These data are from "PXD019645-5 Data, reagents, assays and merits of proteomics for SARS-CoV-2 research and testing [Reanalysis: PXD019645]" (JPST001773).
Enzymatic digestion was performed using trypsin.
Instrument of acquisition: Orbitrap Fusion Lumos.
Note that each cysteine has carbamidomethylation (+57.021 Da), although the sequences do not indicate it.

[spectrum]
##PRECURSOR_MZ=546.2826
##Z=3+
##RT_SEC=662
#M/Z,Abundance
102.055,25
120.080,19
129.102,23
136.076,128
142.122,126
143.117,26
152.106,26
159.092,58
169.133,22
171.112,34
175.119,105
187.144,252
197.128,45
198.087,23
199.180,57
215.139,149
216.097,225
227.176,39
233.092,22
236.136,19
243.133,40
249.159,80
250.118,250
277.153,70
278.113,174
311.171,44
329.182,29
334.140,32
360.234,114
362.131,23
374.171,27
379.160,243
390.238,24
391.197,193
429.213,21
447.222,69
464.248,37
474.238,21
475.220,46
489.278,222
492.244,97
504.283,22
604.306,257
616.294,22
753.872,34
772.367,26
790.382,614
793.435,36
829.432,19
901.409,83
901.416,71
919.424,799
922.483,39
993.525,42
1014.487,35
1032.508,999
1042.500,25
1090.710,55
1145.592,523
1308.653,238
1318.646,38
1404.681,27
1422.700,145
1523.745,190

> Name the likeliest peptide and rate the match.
{"ITNYLLEWDEGKR": 0.99}

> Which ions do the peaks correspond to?
175.12 y(1) | 360.23 y(3) | 489.28 y(4) | 604.31 y(5) | 790.38 y(6) | 919.42 y(7) | 1032.51 y(8) | 1145.59 y(9) | 1308.65 y(10) | 1422.70 y(11) | 1523.75 y(12) | 215.14 b(2) | 329.18 b(3) | 492.24 b(4) | 236.14 y(4)-H2O(2+) | 772.37 y(6)-H2O | 901.42 y(7)-H2O | 1404.68 y(11)-H2O | 197.13 b(2)-H2O | 311.17 b(3)-H2O | 474.24 b(4)-H2O | 475.22 b(4)-NH3 | 187.14 a(2) | 464.25 a(4) | 198.09 int. TN-H2O | 199.18 int. LL-CO | 216.10 int. TN | 227.18 int. LL | 243.13 int. LE | 249.16 int. YL-CO | 250.12 int. NY-CO | 277.15 int. YL | 278.11 int. NY | 379.16 int. TNY | 390.24 int. YLL | 391.20 int. NYL | 429.21 int. LEW | 504.28 int. NYLL | 102.06 imm E | 136.08 imm Y | 159.09 imm W

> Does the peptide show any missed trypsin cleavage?
1, C-terminal to K12.

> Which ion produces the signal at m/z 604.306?
The peak at m/z 604.306 belongs to y(5), i.e. the last 5 residues (DEGKR), charge 1+.